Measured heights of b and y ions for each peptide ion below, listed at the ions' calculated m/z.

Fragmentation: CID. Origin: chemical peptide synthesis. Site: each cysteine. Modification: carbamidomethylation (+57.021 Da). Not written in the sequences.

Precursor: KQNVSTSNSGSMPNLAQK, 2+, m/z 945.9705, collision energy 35
275.171  2% "y2+"
346.208  9% "y3+"
371.204  1% "b3+"
459.293  7% "y4+"
470.272  8% "b4+"
557.304  5% "b5+"
573.336  3% "y5+"
573.782  1% "y11++"
658.352  6% "b6+"
670.388  100% "y6+"
711.338  3% "y14++"
745.384  6% "b7+"
760.872  2% "y15++"
773.370  7% "b15++"
801.429  23% "y7+"
808.888  3% "b16++"
817.894  3% "y16++"
859.427  11% "b8+"
872.918  25% "b17++"
881.923  18% "y17++"
888.461  13% "y8+"
1003.480  4% "b10+"
1032.514  24% "y10+"
1090.512  12% "b11+"
1146.557  22% "y11+"
1221.553  70% "b12+"
1233.589  30% "y12+"
1318.606  2% "b13+"
1334.637  23% "y13+"
1421.669  54% "y14+"
1432.649  7% "b14+"
1520.737  8% "y15+"
1545.733  17% "b15+"
1616.770  21% "b16+"
1634.780  19% "y16+"
1744.828  2% "b17+"
1762.839  2% "y17+"

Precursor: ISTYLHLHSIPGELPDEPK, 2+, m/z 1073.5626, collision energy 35
373.208  2% "y3+"
585.288  28% "y5+"
660.359  7% "b12++"
698.372  22% "y6+"
715.377  17% "b6+"
716.378  4% "y13++"
784.907  9% "y14++"
827.415  4% "y7+"
828.461  30% "b7+"
829.949  11% "b15++"
841.449  2% "y15++"
884.436  4% "y8+"
887.462  2% "b16++"
922.981  4% "y16++"
951.983  13% "b17++"
965.520  26% "b8+"
973.505  2% "y17++"
981.489  100% "y9+"
1000.510  4% "b18++"
1017.021  4% "y18++"
1052.552  17% "b9+"
1094.573  13% "y10+"
1165.636  43% "b10+"
1181.605  33% "y11+"
1318.664  43% "y12+"
1319.711  28% "b12+"
1431.748  20% "y13+"
1448.753  24% "b13+"
1561.837  35% "b14+"
1568.807  11% "y14+"
1773.917  15% "b16+"
1902.960  13% "b17+"

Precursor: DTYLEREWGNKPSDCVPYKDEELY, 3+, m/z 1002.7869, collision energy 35
295.165  2% "y2+"
380.145  4% "b3+"
389.690  4% "b6++"
493.229  3% "b4+"
553.250  2% "y4+"
622.272  3% "b5+"
696.831  4% "b11++"
715.811  2% "y11++"
745.357  6% "b12++"
759.327  3% "y12++"
778.373  22% "b6+"
788.873  8% "b13++"
796.372  15% "y6+"
807.853  7% "y13++"
846.387  100% "b14++"
871.901  10% "y14++"
907.416  41% "b7+"
926.402  9% "b15++"
928.922  4% "y15++"
957.433  10% "y16++"
959.436  8% "y7+"
975.936  99% "b16++"
1024.463  4% "b17++"
1050.473  12% "y17++"
1056.488  84% "y8+"
1093.495  71% "b8+"
1105.994  34% "b18++"
1114.994  24% "y18++"
1150.516  24% "b9+"
1155.557  7% "y9+"
1170.042  42% "b19++"
1193.044  5% "y19++"
1227.555  35% "b20++"
1257.566  7% "y20++"
1264.559  43% "b10+"
1292.076  18% "b21++"
1314.108  2% "y21++"
1315.588  29% "y10+"
1356.598  31% "b22++"
1392.654  28% "b11+"
1395.639  5% "y22++"
1413.140  10% "b23++"
1430.614  3% "y11+"
1517.646  2% "y12+"
1614.699  21% "y13+"
1691.766  3% "b14+"
1950.865  2% "b16+"

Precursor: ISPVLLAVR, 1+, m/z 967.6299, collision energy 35
345.224  20% "y3+"
397.245  68% "b4+"
458.309  15% "y4+"
510.329  100% "b5+"
571.393  13% "y5+"
623.413  62% "b6+"
670.461  8% "y6+"
694.450  82% "b7+"
767.514  51% "y7+"
793.518  52% "b8+"
854.546  25% "y8+"